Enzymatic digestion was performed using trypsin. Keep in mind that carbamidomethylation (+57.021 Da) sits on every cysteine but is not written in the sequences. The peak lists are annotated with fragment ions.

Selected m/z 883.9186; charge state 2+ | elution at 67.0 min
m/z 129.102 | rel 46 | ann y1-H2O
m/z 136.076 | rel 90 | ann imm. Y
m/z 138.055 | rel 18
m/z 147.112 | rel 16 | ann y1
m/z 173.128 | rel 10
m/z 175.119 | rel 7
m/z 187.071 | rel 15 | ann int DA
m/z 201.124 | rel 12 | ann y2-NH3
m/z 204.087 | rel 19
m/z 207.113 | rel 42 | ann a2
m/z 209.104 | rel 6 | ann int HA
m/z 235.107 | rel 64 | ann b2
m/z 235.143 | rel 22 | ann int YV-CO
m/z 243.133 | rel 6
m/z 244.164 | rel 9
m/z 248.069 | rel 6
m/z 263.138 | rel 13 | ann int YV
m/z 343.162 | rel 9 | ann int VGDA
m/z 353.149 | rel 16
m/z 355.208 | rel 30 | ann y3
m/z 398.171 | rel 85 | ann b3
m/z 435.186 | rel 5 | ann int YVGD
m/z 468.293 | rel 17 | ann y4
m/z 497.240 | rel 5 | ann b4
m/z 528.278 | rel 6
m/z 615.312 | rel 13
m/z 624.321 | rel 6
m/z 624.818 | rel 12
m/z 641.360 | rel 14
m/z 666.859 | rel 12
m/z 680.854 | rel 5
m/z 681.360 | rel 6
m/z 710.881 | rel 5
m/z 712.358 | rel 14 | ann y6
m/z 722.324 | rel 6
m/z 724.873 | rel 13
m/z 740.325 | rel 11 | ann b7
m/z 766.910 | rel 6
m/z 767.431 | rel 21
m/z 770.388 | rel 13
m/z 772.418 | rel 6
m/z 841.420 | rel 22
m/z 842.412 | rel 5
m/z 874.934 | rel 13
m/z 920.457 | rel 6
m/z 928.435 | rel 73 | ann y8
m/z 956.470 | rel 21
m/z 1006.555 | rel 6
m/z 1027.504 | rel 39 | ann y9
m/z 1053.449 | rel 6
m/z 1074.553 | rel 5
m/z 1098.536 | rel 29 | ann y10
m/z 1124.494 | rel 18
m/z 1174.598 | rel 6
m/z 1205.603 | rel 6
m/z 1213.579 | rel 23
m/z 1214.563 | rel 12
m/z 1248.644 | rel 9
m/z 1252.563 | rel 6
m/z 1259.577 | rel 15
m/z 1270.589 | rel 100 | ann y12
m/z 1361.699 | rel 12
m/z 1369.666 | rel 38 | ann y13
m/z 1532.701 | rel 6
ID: SFYVGDAVSEEDIHAK
Confidence in the match: confident
Modified residues: none | Formula: C78H115N19O28 | Cleavages seen: 10 of 15 | Measured neutral mass: 1765.823 Da | Order taken from the database: S1-F2, G5-D6, S9-E10, E11-D12, H14-A15